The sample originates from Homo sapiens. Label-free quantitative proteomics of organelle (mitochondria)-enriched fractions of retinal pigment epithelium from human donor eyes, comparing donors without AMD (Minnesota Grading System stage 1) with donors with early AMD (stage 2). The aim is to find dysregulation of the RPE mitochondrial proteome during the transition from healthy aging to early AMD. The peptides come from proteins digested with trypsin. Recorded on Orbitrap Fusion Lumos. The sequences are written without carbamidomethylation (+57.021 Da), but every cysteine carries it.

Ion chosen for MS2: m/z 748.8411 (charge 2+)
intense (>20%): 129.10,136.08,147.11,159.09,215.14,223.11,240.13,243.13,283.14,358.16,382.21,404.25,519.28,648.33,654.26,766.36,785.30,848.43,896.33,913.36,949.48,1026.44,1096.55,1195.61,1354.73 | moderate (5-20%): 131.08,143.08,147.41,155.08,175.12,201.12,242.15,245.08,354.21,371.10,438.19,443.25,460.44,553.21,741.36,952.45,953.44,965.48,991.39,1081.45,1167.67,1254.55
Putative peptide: LEDIIQMTDCMK, near certain, 99%
Monoisotopic mass: 1495.6721 Da; Precursor error: -3.0 ppm; Bonds covered: 9 of 11; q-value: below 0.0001; Source protein: Ras-specific guanine nucleotide-releasing factor 2 (RASGRF2, O14827); Location: 983-994; Stretches of unproven order: L1-E2, C10-M11
Identified fragments:
- 129.10: y1-H2O
- 147.11: y1
- 215.14: a2
- 243.13: b2
- 358.16: b3
- 438.19: y3
- 553.21: y4
- 654.26: y5
- 785.30: y6
- 896.33: y7-NH3
- 913.36: y7
- 1026.44: y8
- 1254.55: y10